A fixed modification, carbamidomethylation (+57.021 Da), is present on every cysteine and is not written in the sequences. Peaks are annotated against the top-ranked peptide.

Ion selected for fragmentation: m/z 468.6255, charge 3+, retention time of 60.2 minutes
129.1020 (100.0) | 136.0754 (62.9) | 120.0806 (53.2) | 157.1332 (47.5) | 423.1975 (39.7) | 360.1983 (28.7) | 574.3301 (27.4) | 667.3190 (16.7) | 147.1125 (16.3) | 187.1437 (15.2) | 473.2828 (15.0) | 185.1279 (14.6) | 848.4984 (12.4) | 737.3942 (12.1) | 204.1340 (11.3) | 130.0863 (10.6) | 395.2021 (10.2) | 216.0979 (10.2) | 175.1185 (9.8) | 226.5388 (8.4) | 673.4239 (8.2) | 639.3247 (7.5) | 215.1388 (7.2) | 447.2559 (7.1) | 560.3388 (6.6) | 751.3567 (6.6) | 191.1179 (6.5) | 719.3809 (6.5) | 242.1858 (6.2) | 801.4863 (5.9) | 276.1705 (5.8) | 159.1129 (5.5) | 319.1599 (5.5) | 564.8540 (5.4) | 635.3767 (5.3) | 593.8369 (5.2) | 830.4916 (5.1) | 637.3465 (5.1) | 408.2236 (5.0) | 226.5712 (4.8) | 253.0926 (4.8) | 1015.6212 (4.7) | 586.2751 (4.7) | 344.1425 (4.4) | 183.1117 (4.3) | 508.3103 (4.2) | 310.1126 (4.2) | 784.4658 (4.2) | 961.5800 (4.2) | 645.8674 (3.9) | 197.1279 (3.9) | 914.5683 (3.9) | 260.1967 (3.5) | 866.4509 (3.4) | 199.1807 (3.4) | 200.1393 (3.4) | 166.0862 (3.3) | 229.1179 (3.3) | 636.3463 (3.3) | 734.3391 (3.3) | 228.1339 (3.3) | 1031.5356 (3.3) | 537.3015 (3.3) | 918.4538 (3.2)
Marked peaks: 120.08 [imm F], 129.10 [y1-18], 130.09 [y1-17], 147.11 [y1], 204.13 [y2], 276.17 [b2], 319.16 [y3], 447.26 [y4], 508.31 [y9(2+)], 560.34 [y5], 564.85 [y10(2+)], 673.42 [y6], 801.49 [y7], 914.57 [y8], 1015.62 [y9]
ID: FKITLQLLKDGK - near certain, 99%
PTMs: none; Elemental formula: C66H114N16O17; Monoisotopic mass: 1402.8548 Da; Backbone bonds with an ion: 10 of 11; Organism: Fervidobacterium pennivorans; Neutral mass: 1402.855 Da; Stretches of unproven order: F1-K2

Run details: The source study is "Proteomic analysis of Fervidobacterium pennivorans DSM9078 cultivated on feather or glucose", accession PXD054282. Species of origin: Fervidobacterium pennivorans DSM 9078. Sample details: strain: DSM 9078; genome: CP003260. The sample was digested using trypsin. Mass spectrometer: Orbitrap Exploris 480.